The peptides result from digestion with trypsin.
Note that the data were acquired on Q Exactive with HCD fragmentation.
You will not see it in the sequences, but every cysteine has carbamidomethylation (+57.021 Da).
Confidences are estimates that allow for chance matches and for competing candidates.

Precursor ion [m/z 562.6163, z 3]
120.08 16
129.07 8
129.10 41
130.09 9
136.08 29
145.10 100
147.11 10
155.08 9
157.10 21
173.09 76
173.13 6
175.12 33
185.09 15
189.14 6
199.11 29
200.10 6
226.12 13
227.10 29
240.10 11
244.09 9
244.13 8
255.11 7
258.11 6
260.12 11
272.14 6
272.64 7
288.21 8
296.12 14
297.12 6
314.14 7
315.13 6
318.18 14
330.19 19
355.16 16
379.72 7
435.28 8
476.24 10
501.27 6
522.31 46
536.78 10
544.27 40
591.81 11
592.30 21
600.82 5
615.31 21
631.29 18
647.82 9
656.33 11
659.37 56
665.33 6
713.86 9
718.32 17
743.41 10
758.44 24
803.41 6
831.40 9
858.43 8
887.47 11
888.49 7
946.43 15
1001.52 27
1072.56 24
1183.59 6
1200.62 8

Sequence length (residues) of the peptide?
It contains 15 residues.

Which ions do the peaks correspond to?
175.12: y1 +R
288.21: y2 +I
435.28: y3 +F
522.31: y4 +S
659.37: y5 +H
330.19: y5++
758.44: y6 +V
379.72: y6++
887.47: y7 +E
1001.52: y8 +N
501.27: y8++
1072.56: y9 +A
536.78: y9++
1200.62: y10 +Q
600.82: y10++
665.33: y11++ +E
713.86: y12++ +P
476.24: y12+++
173.09: b2 +TA
260.12: b3 +S
1183.59: y10-NH3
591.81: y10-H2O++
592.30: y10-NH3++
656.33: y11-H2O++
155.08: b2-H2O
145.10: a2
157.10: int(SP-CO)
185.09: int(SP)
199.11: int(PE-CO)
200.10: int(QA)
227.10: int(PE)
240.10: int(EQ-H2O)
244.09: int(NE)
258.11: int(EQ)
296.12: int(SPE-H2O)
314.14: int(SPE)
315.13: int(ANE)
355.16: int(PEQ)
120.08: imm F

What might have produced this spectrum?
TASPEQANEVHSFIR
Confidence in the match: confident